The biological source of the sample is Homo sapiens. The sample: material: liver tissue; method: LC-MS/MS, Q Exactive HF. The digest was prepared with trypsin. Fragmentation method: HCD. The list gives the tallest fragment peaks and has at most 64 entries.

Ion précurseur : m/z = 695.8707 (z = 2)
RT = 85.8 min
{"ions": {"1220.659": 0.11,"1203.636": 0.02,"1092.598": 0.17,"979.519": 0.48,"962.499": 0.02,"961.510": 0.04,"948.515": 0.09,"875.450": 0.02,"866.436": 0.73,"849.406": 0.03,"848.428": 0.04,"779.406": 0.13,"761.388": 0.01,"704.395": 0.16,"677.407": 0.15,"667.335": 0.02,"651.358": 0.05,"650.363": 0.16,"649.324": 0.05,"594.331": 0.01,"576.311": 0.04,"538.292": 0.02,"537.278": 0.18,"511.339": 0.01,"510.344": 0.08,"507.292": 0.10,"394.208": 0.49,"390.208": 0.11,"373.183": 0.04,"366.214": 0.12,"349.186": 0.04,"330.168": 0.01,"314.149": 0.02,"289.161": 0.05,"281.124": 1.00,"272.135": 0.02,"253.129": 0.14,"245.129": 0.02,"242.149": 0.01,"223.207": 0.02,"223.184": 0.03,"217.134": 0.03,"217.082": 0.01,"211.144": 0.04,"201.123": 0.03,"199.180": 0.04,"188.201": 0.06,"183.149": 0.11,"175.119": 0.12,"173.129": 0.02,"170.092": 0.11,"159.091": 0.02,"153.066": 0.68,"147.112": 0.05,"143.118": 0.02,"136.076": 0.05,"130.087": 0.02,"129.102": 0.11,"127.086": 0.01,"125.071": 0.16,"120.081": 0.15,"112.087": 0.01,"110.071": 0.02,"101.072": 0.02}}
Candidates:
  [Acetyl]-AGQLLSELFTNR - likely
  [Acetyl]-AGQLISELFTNR - unlikely
Assigned peaks, assuming the first:
y(1)	175.12
y(2)	289.16
y(3)	390.21
y(4)	537.28
y(5)	650.36
y(6)	779.41
y(7)	866.44
y(8)	979.52
y(9)	1092.60
y(10)	1220.66
y(2)-NH3	272.14
y(3)-NH3	373.18
y(6)-H2O	761.39
y(7)-H2O	848.43
y(7)-NH3	849.41
y(8)-H2O	961.51
y(8)-NH3	962.50
y(9)-NH3^2+	538.29
y(10)-NH3	1203.64
b(2)-H2O	153.07
b(3)-H2O	281.12
b(4)-H2O	394.21
b(5)-H2O	507.29
b(6)-H2O	594.33
int LS-CO	173.13
int LS	201.12
int SE	217.08
int QL	242.15
int LSE	330.17
Q immonium	101.07
R-NH3 immonium	112.09
F immonium	120.08